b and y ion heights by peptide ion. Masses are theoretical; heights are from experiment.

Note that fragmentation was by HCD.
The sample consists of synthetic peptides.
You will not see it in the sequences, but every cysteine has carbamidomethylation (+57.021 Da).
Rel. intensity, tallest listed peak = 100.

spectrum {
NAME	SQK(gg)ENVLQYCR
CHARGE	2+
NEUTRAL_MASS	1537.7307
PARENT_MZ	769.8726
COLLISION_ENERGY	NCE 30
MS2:
175.119 (rel. 14.0) (y1)
216.098 (rel. 22.0) (b2)
335.150 (rel. 28.0) (y2)
458.236 (rel. 33.0) (b3)
498.213 (rel. 59.0) (y3)
587.278 (rel. 12.0) (b4)
626.271 (rel. 68.0) (y4)
662.327 (rel. 49.0) (y9^2)
701.321 (rel. 3.0) (b5)
726.357 (rel. 5.0) (y10^2)
739.356 (rel. 97.0) (y5)
800.390 (rel. 14.0) (b6)
838.424 (rel. 33.0) (y6)
913.474 (rel. 9.0) (b7)
952.467 (rel. 81.0) (y7)
1041.532 (rel. 5.0) (b8)
1081.510 (rel. 100.0) (y8)
1204.596 (rel. 3.0) (b9)
1323.647 (rel. 42.0) (y9)
}

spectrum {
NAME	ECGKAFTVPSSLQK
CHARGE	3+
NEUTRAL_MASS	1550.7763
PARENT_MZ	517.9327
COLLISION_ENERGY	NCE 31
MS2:
147.113 (rel. 3.0) (y1)
275.171 (rel. 5.0) (y2)
290.081 (rel. 2.0) (b2)
330.190 (rel. 51.0) (y6^2)
388.255 (rel. 2.0) (y3)
397.679 (rel. 1.0) (b7^2)
475.287 (rel. 6.0) (y4)
546.234 (rel. 2.0) (b5)
562.320 (rel. 16.0) (y5)
631.859 (rel. 2.0) (y12^2)
659.372 (rel. 100.0) (y6)
693.302 (rel. 3.0) (b6)
711.874 (rel. 1.0) (y13^2)
758.441 (rel. 2.0) (y7)
794.350 (rel. 10.0) (b7)
859.488 (rel. 2.0) (y8)
893.419 (rel. 4.0) (b8)
}

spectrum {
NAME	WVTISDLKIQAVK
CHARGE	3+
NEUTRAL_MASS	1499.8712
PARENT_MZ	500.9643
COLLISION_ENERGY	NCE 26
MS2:
147.113 (rel. 6.0) (y1)
246.181 (rel. 2.0) (y2)
286.155 (rel. 11.0) (b2)
317.218 (rel. 2.0) (y3)
343.732 (rel. 2.0) (y6^2)
387.203 (rel. 2.0) (b3)
400.274 (rel. 25.0) (y7^2)
445.277 (rel. 3.0) (y4)
457.787 (rel. 2.0) (y8^2)
501.303 (rel. 26.0) (y9^2)
557.845 (rel. 13.0) (y10^2)
558.361 (rel. 17.0) (y5)
608.369 (rel. 100.0) (y11^2)
657.903 (rel. 37.0) (y12^2)
677.890 (rel. 1.0) (b12^2)
686.456 (rel. 4.0) (y6)
799.540 (rel. 2.0) (y7)
914.567 (rel. 2.0) (y8)
1001.599 (rel. 14.0) (y9)
}

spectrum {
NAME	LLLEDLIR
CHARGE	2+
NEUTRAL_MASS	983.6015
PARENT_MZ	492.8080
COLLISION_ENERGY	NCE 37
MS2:
175.119 (rel. 25.0) (y1)
227.175 (rel. 23.0) (b2)
288.203 (rel. 5.0) (y2)
401.287 (rel. 23.0) (y3)
516.314 (rel. 22.0) (y4)
584.329 (rel. 2.0) (b5)
645.357 (rel. 45.0) (y5)
758.441 (rel. 100.0) (y6)
871.525 (rel. 25.0) (y7)
}

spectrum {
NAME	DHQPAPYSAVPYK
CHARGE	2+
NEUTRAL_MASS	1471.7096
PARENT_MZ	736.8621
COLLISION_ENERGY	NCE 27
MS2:
147.113 (rel. 4.0) (y1)
253.093 (rel. 94.0) (b2)
310.176 (rel. 3.0) (y2)
381.152 (rel. 100.0) (b3)
407.229 (rel. 54.0) (y3)
462.745 (rel. 3.0) (y8^2)
506.297 (rel. 4.0) (y4)
549.242 (rel. 8.0) (b5)
577.334 (rel. 1.0) (y5)
610.819 (rel. 3.0) (y11^2)
664.366 (rel. 3.0) (y6)
679.349 (rel. 6.0) (y12^2)
924.483 (rel. 10.0) (y8)
967.427 (rel. 3.0) (b9)
995.520 (rel. 3.0) (y9)
1066.495 (rel. 15.0) (b10)
1092.572 (rel. 72.0) (y10)
1220.631 (rel. 6.0) (y11)
}

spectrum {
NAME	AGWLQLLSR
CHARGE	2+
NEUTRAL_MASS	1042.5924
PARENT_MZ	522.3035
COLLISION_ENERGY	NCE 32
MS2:
129.066 (rel. 3.0) (b2)
175.119 (rel. 6.0) (y1)
262.151 (rel. 19.0) (y2)
315.145 (rel. 50.0) (b3)
365.235 (rel. 2.0) (y6^2)
375.235 (rel. 23.0) (y3)
428.229 (rel. 9.0) (b4)
458.274 (rel. 3.0) (y7^2)
488.319 (rel. 46.0) (y4)
556.288 (rel. 2.0) (b5)
616.378 (rel. 100.0) (y5)
669.372 (rel. 2.0) (b6)
729.462 (rel. 84.0) (y6)
915.541 (rel. 6.0) (y7)
972.562 (rel. 5.0) (y8)
}

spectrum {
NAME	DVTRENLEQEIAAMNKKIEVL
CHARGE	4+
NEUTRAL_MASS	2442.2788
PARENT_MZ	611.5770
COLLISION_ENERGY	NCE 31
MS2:
132.102 (rel. 17.0) (y1)
215.103 (rel. 28.4) (b2)
231.170 (rel. 9.1) (y2)
316.150 (rel. 2.3) (b3)
358.172 (rel. 9.1) (b6^2)
360.213 (rel. 2.3) (y3)
414.714 (rel. 13.6) (b7^2)
472.251 (rel. 3.4) (b4)
479.235 (rel. 5.7) (b8^2)
487.789 (rel. 3.4) (y8^2)
496.281 (rel. 2.3) (y13^3)
523.307 (rel. 10.2) (y9^2)
543.265 (rel. 4.5) (b9^2)
558.826 (rel. 26.1) (y10^2)
576.990 (rel. 2.3) (y15^3)
601.294 (rel. 5.7) (b5)
601.392 (rel. 3.4) (y5)
607.786 (rel. 4.5) (b10^2)
615.368 (rel. 35.2) (y11^2)
679.889 (rel. 45.5) (y12^2)
710.053 (rel. 3.4) (y18^3)
715.337 (rel. 59.1) (b6)
743.735 (rel. 100.0) (y19^3)
743.919 (rel. 67.0) (y13^2)
808.440 (rel. 26.1) (y14^2)
828.421 (rel. 40.9) (b7)
864.982 (rel. 3.4) (y15^2)
957.464 (rel. 17.0) (b8)
974.570 (rel. 4.5) (y8)
986.525 (rel. 2.3) (y17^2)
1045.607 (rel. 5.7) (y9)
1085.522 (rel. 2.3) (b9)
1116.645 (rel. 6.8) (y10)
1214.565 (rel. 1.1) (b10)
}

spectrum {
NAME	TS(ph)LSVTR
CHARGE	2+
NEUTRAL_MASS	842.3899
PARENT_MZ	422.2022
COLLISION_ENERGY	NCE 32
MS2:
175.119 (rel. 10.0) (y1)
269.053 (rel. 3.0) (b2)
276.167 (rel. 10.0) (y2)
375.235 (rel. 18.0) (y3)
462.267 (rel. 100.0) (y4)
575.351 (rel. 12.0) (y5)
}

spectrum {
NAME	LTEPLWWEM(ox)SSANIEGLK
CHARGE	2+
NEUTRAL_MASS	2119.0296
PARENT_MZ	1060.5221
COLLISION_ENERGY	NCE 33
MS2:
147.113 (rel. 29.0) (y1)
215.139 (rel. 33.0) (b2)
260.197 (rel. 12.0) (y2)
317.218 (rel. 73.0) (y3)
344.182 (rel. 17.0) (b3)
441.234 (rel. 40.0) (b4)
446.261 (rel. 76.0) (y4)
554.318 (rel. 30.0) (b5)
559.345 (rel. 32.0) (y5)
673.388 (rel. 44.0) (y6)
690.827 (rel. 7.0) (y12^2)
740.398 (rel. 29.0) (b6)
744.425 (rel. 36.0) (y7)
783.867 (rel. 19.0) (y13^2)
831.457 (rel. 53.0) (y8)
888.935 (rel. 56.0) (y15^2)
918.489 (rel. 77.0) (y9)
926.477 (rel. 18.0) (b7)
953.456 (rel. 2.0) (y16^2)
1055.520 (rel. 2.0) (b8)
1065.525 (rel. 59.0) (y10)
1194.567 (rel. 98.0) (y11)
1380.646 (rel. 100.0) (y12)
1566.726 (rel. 35.0) (y13)
1679.810 (rel. 2.0) (y14)
1776.863 (rel. 5.0) (y15)
}

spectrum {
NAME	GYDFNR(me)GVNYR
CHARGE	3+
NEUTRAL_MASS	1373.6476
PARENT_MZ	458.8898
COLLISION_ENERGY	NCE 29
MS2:
175.119 (rel. 3.0) (y1)
221.092 (rel. 4.0) (b2)
336.119 (rel. 1.0) (b3)
338.182 (rel. 1.0) (y2)
446.741 (rel. 6.0) (y7^2)
452.225 (rel. 3.0) (y3)
520.275 (rel. 31.0) (y8^2)
577.789 (rel. 100.0) (y9^2)
608.315 (rel. 4.0) (y5)
}

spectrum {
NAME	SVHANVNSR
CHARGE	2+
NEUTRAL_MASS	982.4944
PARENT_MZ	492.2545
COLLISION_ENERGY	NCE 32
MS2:
175.119 (rel. 8.0) (y1)
187.108 (rel. 2.0) (b2)
324.167 (rel. 18.0) (b3)
376.194 (rel. 3.0) (y3)
395.204 (rel. 3.0) (b4)
399.204 (rel. 100.0) (y7^2)
448.738 (rel. 3.0) (y8^2)
475.262 (rel. 5.0) (y4)
509.247 (rel. 2.0) (b5)
589.305 (rel. 30.0) (y5)
660.342 (rel. 66.0) (y6)
797.401 (rel. 21.0) (y7)
}

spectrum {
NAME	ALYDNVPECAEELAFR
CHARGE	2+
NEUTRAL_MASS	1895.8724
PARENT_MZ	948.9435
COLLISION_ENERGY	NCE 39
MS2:
175.119 (rel. 18.0) (y1)
185.128 (rel. 15.0) (b2)
322.187 (rel. 6.0) (y2)
348.192 (rel. 1.0) (b3)
393.224 (rel. 8.0) (y3)
463.219 (rel. 5.0) (b4)
506.309 (rel. 17.0) (y4)
577.262 (rel. 1.0) (b5)
635.351 (rel. 13.0) (y5)
676.330 (rel. 2.0) (b6)
764.394 (rel. 4.0) (y6)
835.431 (rel. 7.0) (y7)
995.461 (rel. 16.0) (y8)
1124.504 (rel. 6.0) (y9)
1221.557 (rel. 100.0) (y10)
1320.625 (rel. 4.0) (y11)
1434.668 (rel. 4.0) (y12)
1549.695 (rel. 1.0) (y13)
}